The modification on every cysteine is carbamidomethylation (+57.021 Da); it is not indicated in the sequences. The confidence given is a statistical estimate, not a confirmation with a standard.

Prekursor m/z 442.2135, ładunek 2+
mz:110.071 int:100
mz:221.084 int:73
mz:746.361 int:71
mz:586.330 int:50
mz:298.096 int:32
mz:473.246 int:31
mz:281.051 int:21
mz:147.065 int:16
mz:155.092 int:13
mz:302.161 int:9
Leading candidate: HCLPNSR
Confidence: 99%
Mods: only the fixed ones
Formula: C35H58N14O11S
Theoretical neutral mass: 882.4130 Da
Explained intensity: 68%
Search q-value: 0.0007
Observed mass: 882.412 Da
Residues the ladder does not order: P4-R7
Ion assignments:
mz:110.071 int:100 H immonium
mz:221.084 int:73 ?
mz:746.361 int:71 y6
mz:586.330 int:50 y5
mz:298.096 int:32 b2
mz:473.246 int:31 y4
mz:281.051 int:21 ?
mz:147.065 int:16 ?
mz:155.092 int:13 ?
mz:302.161 int:9 ?

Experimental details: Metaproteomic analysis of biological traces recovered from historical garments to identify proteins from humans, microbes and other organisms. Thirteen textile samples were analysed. Conditions of this sample: material: biological traces on historical clothing; extract: SDS-PAGE single band, trypsin digest. Proteolysis: trypsin. Measurements were performed with Orbitrap Astral as the instrument.